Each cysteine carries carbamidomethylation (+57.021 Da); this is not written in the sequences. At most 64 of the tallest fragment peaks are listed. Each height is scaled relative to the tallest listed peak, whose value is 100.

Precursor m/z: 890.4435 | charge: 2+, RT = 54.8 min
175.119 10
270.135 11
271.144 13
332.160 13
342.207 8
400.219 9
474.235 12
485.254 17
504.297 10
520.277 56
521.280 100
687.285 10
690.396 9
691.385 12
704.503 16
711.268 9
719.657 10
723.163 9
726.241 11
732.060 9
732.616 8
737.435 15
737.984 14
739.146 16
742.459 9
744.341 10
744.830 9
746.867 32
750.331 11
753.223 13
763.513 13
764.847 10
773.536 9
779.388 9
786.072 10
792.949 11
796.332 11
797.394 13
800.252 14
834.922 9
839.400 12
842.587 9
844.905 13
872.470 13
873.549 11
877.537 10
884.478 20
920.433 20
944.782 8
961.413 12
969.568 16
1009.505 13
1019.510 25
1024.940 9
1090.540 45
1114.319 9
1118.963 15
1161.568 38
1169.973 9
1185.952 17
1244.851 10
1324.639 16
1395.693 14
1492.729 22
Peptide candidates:
1. VSTPAYAAVEEEALSSR | 99%
Modifications: none
Error: +2.1 ppm
Explained intensity: 25%
Cleavages seen: 8 of 16
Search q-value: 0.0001
Source protein: TTF-type domain-containing protein (TGME49_269420, S8GIP9)
Protein's organism: Toxoplasma gondii
Residues whose order the peaks leave open: V1-S2, P4-A5, E10-S16
Fragment assignments: [(175.12, "y1"), (332.16, "y3-NH3"), (474.24, "int PAYAA"), (746.87, "y14++"), (797.39, "y15++"), (920.43, "y8"), (1019.51, "y9"), (1090.54, "y10"), (1161.57, "y11"), (1324.64, "y12"), (1492.73, "y14")]

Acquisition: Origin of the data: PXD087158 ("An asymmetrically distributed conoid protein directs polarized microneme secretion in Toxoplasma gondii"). Species: Toxoplasma gondii ME49. The sample: extract: streptavidin enrichment of biotinylated proteins, in-gel tryptic digest. Proteolysis: trypsin.